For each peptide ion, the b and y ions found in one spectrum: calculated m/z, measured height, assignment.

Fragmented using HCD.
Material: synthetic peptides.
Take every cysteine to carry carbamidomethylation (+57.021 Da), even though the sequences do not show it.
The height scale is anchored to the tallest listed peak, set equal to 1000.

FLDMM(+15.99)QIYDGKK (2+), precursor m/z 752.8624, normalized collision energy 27
147.113 / 280 <y1+>,
261.160 / 520 <b2+>,
275.208 / 50 <y2+>,
332.229 / 450 <y3+>,
376.187 / 800 <b3+>,
447.256 / 260 <y4+>,
499.752 / 60 <y8++>,
507.227 / 60 <b4+>,
565.273 / 350 <y9++>,
610.320 / 570 <y5+>,
622.786 / 1000 <y10++>,
654.263 / 120 <b5+>,
679.328 / 390 <y11++>,
723.404 / 280 <y6+>,
782.321 / 160 <b6+>,
851.462 / 370 <y7+>,
895.405 / 160 <b7+>,
998.498 / 370 <y8+>,
1058.469 / 40 <b8+>,
1129.538 / 300 <y9+>,
1173.495 / 100 <b9+>,
1244.565 / 970 <y10+>,
1357.649 / 60 <y11+>,
1358.612 / 70 <b11+>

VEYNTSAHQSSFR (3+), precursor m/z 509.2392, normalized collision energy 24
229.118 / 250 <b2+>,
381.188 / 10 <y6++>,
460.223 / 40 <y8++>,
496.251 / 20 <y4+>,
510.746 / 90 <y9++>,
559.249 / 20 <b10++>,
567.768 / 150 <y10++>,
624.310 / 30 <y5+>,
649.300 / 1000 <y11++>,
713.821 / 280 <y12++>,
761.369 / 30 <y6+>,
832.406 / 10 <y7+>,
919.438 / 10 <y8+>

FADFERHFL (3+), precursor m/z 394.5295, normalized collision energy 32
132.102 / 600 <y1+>,
219.113 / 220 <b2+>,
279.170 / 750 <y2+>,
286.669 / 60 <y4++>,
334.140 / 170 <b3+>,
416.229 / 290 <y3+>,
424.724 / 720 <y6++>,
452.209 / 290 <b7++>,
482.238 / 640 <y7++>,
517.756 / 470 <y8++>,
572.330 / 700 <y4+>,
701.373 / 1000 <y5+>,
766.352 / 140 <b6+>,
848.441 / 980 <y6+>,
903.411 / 130 <b7+>,
963.468 / 450 <y7+>

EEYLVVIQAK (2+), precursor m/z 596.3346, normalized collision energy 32
147.113 / 70 <y1+>,
218.150 / 130 <y2+>,
259.092 / 440 <b2+>,
346.208 / 260 <y3+>,
422.156 / 210 <b3+>,
459.293 / 440 <y4+>,
535.240 / 50 <b4+>,
558.361 / 950 <y5+>,
634.308 / 20 <b5+>,
657.429 / 1000 <y6+>,
733.377 / 20 <b6+>,
770.513 / 400 <y7+>,
933.577 / 300 <y8+>

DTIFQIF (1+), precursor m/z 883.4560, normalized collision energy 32
166.086 / 420 <y1+>,
217.082 / 1000 <b2+>,
279.170 / 200 <y2+>,
477.234 / 770 <b4+>,
605.293 / 860 <b5+>,
718.377 / 270 <b6+>